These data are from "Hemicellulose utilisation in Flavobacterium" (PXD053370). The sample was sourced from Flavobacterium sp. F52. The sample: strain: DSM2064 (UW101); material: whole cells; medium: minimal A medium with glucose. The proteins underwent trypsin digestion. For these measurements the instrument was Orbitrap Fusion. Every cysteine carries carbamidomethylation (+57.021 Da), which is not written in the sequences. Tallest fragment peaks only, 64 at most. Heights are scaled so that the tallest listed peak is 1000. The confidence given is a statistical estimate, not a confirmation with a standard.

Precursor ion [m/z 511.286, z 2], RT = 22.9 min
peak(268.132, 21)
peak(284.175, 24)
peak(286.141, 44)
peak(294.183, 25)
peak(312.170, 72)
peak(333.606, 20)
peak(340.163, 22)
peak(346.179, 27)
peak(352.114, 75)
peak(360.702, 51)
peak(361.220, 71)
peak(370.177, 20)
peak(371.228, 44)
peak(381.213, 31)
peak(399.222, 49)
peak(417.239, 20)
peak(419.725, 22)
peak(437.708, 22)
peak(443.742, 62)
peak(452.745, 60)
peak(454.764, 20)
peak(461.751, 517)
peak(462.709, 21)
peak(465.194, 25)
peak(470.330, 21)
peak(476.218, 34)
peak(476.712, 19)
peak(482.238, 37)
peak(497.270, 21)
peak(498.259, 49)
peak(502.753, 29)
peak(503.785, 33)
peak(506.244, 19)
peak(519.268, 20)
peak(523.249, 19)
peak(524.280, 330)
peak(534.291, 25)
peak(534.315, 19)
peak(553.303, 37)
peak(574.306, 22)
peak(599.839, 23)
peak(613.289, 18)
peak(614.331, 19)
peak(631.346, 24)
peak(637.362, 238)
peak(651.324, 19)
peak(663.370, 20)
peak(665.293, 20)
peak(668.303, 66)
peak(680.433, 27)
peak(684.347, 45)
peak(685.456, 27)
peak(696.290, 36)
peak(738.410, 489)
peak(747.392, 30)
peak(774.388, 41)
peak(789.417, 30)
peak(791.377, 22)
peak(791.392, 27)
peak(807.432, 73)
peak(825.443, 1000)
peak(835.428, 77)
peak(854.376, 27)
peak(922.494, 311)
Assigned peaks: [(361.22, "y3"), (524.28, "y4"), (637.36, "y5"), (738.41, "y6"), (825.44, "y7"), (922.49, "y8"), (461.75, "y8++"), (360.70, "y6-H2O++"), (807.43, "y7-H2O"), (452.75, "y8-H2O++"), (399.22, "PSTL internal")]
Proposed sequence: VPSTLYSVR (confident, 99%)
Chemical formula: C46H76N12O14 | Bond coverage: 6 of 8 | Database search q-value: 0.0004 | Protein: Taurine catabolism dioxygenase TauD (SAMN02927916_1255, A0ABY0LG95) | Protein positions: 200-208 | Precursor neutral mass: 1020.557 Da | Order not shown by the fragments: S7-R9